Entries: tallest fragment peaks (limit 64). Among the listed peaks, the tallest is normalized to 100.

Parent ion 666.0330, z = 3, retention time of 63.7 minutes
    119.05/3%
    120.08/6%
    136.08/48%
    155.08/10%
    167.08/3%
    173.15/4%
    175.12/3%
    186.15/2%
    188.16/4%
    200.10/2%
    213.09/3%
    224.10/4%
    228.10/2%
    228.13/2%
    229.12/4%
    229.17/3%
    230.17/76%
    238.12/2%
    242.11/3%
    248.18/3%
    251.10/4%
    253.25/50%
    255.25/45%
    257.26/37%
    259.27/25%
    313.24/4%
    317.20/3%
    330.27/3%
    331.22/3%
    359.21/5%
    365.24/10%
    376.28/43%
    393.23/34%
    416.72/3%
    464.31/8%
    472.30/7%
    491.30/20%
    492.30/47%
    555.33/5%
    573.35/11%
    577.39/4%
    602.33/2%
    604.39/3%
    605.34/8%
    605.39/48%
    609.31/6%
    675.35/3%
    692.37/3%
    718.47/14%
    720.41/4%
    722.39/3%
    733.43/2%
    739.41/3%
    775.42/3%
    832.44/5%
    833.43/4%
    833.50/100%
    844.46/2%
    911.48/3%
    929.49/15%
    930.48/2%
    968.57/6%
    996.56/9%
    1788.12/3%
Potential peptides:
1) [+229.1629]-YVLLDYAPGT[-18.0106]SNDK[+229.1629] (prob. 0.85)
Modifications: a TMT 6/10/11-plex tag on the N-terminus, dehydration on T10 and a TMT 6/10/11-plex tag on K14 | Mass error: +2.6 ppm | Matched intensity: 65% | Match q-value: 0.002 | Observed mass: 1995.077 Da
Assigned peaks: y1 (376.28); y2 (491.30); y3 (605.34); y4 (692.37); y5 (775.42); y6 (832.44); y6(2+) (416.72); y7 (929.49); b1 (393.23); b2 (492.30); b3 (605.39); b4 (718.47); b5 (833.50); b6 (996.56); y4-17 (675.35); y7-18 (911.48); a1 (365.24); a2 (464.31); a3 (577.39); a6 (968.57); internal PG (155.08); internal GT[-18.0106]S (228.10); internal LD (229.12); internal PGT[-18.0106] (238.12); imm(Y) (136.08); cleaved tag (230.17)

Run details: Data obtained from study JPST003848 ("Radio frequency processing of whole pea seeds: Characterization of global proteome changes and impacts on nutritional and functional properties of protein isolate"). Sample species: Lathyrus oleraceus subsp. oleraceus. The peptides result from digestion with trypsin. Source instrument: Q Exactive.